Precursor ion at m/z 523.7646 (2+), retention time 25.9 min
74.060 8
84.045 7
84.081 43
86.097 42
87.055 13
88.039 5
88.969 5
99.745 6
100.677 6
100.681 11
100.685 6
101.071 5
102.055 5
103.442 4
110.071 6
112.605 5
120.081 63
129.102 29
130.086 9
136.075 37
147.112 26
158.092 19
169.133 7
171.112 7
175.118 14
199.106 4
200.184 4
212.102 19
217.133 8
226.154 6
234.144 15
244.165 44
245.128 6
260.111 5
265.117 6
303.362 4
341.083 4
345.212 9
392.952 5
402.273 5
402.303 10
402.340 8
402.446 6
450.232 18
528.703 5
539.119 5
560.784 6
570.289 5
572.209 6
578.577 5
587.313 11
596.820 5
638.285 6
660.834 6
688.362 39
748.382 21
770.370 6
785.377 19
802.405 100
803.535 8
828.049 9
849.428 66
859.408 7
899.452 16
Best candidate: FPNTNQTPK - 0.99
Calculated monoisotopic mass: 1045.5193 Da
Precursor mass error: -4.4 ppm
Share of listed intensity explained: 55%
Bond coverage: 7 of 8
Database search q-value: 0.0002
Protein match: Putative cytochrome C oxidase polypeptide vib (C4Q820)
Order not shown by the fragments: N5-Q6
Peak identities: 147.112 (y1), 244.165 (y2), 345.212 (y3), 587.313 (y5), 688.362 (y6), 802.405 (y7), 899.452 (y8), 450.232 (y8++), 245.128 (b2), 129.102 (y1-H2O), 130.086 (y1-NH3), 226.154 (y2-H2O), 570.289 (y5-NH3), 785.377 (y7-NH3), 217.133 (a2), 171.112 (int TP-CO), 199.106 (int TP), 212.102 (int PN), 74.060 (imm T), 84.045 (imm Q-NH3), 84.081 (imm K-NH3), 87.055 (imm N), 101.071 (imm Q), 120.081 (imm F)

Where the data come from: The sample derives from Schistosoma mansoni. Experimental condition: material: esophageal fragment of adult worm; time: adult, 45 days after mouse infection. The enzyme used for digestion was trypsin. Data acquired on Q Exactive HF.